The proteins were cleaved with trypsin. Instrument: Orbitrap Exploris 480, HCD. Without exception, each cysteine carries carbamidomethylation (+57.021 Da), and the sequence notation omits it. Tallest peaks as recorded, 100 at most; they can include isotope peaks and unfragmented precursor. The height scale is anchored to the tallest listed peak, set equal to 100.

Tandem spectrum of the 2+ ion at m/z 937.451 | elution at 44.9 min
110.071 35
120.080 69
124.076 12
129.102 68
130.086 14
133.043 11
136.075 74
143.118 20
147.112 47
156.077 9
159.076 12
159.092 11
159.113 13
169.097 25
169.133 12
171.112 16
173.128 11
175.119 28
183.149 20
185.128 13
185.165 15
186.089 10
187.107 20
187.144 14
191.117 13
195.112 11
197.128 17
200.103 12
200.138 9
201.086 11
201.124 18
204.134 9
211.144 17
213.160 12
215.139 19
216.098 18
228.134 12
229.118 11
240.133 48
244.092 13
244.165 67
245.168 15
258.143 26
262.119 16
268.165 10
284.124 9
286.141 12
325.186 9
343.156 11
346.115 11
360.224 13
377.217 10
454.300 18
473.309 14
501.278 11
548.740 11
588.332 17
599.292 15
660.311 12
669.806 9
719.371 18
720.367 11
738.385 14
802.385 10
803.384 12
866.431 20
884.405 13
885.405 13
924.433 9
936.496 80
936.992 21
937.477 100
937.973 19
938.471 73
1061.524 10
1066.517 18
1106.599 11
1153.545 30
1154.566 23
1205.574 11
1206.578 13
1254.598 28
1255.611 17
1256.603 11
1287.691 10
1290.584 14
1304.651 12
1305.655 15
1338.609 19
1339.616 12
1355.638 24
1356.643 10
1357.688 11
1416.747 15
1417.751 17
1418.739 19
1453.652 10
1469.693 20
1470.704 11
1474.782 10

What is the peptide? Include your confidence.
1. VSAFNTTSEAFMDLNVK (99%)

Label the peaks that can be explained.
120.080: Imm-F | 129.102: y1-H2O | 130.086: y1-NH3 | 147.112: y1 | 159.113: a2 | 169.097: b2-H2O | 187.107: b2 | 240.133: b3-H2O | 258.143: b3 | 343.156: internal-DLN | 360.224: y3 | 473.309: y4 | 588.332: y5 | 669.806: y12-NH3++ | 719.371: y6 | 866.431: y7 | 1066.517: y9 | 1153.545: y10 | 1254.598: y11 | 1255.611: y11 M+1 | 1338.609: y12-NH3 | 1339.616: y12-NH3 M+1 | 1355.638: y12 | 1356.643: y12 M+1 | 1469.693: y13 | 1470.704: y13 M+1